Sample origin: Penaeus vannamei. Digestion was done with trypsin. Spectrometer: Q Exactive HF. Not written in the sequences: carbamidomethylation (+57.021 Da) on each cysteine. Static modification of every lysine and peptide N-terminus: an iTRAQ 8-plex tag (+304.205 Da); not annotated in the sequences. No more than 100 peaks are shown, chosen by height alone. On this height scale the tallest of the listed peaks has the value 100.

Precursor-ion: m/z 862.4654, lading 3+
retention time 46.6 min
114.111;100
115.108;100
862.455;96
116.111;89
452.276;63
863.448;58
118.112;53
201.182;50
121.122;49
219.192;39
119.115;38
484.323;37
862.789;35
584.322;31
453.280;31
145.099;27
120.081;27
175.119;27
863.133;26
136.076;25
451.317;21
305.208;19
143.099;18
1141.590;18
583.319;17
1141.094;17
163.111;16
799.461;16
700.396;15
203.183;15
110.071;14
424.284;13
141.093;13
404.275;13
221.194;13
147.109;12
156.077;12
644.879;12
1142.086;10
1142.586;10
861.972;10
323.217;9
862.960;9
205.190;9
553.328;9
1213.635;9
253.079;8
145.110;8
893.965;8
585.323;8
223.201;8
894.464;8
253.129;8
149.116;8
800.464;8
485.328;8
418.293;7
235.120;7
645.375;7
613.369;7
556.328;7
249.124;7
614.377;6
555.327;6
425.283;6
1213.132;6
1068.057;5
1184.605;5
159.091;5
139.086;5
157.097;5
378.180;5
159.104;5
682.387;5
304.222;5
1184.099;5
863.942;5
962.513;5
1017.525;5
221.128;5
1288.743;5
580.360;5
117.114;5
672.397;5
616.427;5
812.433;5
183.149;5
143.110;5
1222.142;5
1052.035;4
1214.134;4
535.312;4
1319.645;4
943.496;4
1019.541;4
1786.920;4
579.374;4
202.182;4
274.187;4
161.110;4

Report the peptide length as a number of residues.
16 residues long.

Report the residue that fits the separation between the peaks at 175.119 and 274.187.
Spacing 99.068 -> valine (V), residue mass 99.068.

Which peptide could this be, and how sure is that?
FTFVYGYDENKEPIVR, probability 99%

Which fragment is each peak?
* 114.111 = reporter
* 115.108 = reporter
* 116.111 = reporter
* 117.114 = reporter
* 118.112 = reporter
* 119.115 = reporter
* 121.122 = reporter
* 136.076 = immonium Y
* 175.119 = y1
* 274.187 = y2
* 424.284 = a1
* 452.276 = b1
* 453.280 = b1 iso1
* 484.323 = y4
* 485.328 = y4 iso1
* 535.312 = b2-H2O
* 553.328 = b2
* 580.360 = y7²⁺
* 613.369 = y5
* 644.879 = y8²⁺
* 645.375 = y8²⁺ iso1
* 672.397 = a3
* 682.387 = b3-H2O
* 700.396 = b3
* 799.461 = b4
* 800.464 = b4 iso1
* 812.433 = y11²⁺
* 893.965 = y12²⁺
* 894.464 = y12²⁺ iso1
* 943.496 = y13²⁺
* 962.513 = b5
* 1019.541 = b6
* 1288.743 = y8
* 1786.920 = y12

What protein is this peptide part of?
Integrin beta (D1MCA9), residues 714 to 729 (not unique: other genes encoding it, 1).

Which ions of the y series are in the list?
y1, y2, y4, y5, y7, y8, y11, y12 and y13.

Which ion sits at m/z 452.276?
The signal at m/z 452.276 corresponds to b1, namely the first residue (F), charge 1+.